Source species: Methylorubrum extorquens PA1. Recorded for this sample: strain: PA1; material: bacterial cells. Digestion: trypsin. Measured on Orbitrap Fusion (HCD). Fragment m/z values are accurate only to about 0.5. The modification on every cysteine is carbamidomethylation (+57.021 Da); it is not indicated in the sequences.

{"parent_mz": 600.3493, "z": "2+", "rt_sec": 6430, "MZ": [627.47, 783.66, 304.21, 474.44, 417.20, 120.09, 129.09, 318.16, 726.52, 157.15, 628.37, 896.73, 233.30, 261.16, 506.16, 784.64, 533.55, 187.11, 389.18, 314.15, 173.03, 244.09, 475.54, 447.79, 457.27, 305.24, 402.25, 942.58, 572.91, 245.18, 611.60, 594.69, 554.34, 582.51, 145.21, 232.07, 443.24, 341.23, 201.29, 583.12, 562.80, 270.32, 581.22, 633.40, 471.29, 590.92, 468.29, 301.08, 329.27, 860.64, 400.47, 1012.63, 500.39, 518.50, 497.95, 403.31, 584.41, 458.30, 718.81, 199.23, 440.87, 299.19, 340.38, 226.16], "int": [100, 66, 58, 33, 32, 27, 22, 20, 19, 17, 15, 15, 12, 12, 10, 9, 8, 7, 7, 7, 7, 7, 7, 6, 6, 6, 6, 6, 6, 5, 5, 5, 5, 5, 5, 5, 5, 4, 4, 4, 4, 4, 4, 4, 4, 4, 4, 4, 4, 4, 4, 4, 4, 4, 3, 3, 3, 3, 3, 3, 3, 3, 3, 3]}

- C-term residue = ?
  R, arginine.

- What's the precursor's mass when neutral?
  1198.684 Da, the result of (m/z minus 1.00728) times 2.

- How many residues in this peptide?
  The peptide is 11 residues long.

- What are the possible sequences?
  [Carbamyl]-IFLGVPQIGGR 0.90

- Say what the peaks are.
  imm. F at 120.09; a(1)+ at 129.09; b(1)+ at 157.15; b(2)+ at 304.21; y(4)+ at 402.25; b(3)+ at 417.20; b(4)+ at 474.44; b(4)+ isotope at 475.54; y(6)+ at 627.47; y(6)+ isotope at 628.37; y(7)+ at 726.52; y(8)+ at 783.66; y(8)+ isotope at 784.64; y(9)+ at 896.73

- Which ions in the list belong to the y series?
  y4, y6, y7, y8 and y9.

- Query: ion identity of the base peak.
  Identity of m/z 627.47: y(6)+ - the last 6 residues (PQIGGR), charge 1+.

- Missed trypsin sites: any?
  No missed sites.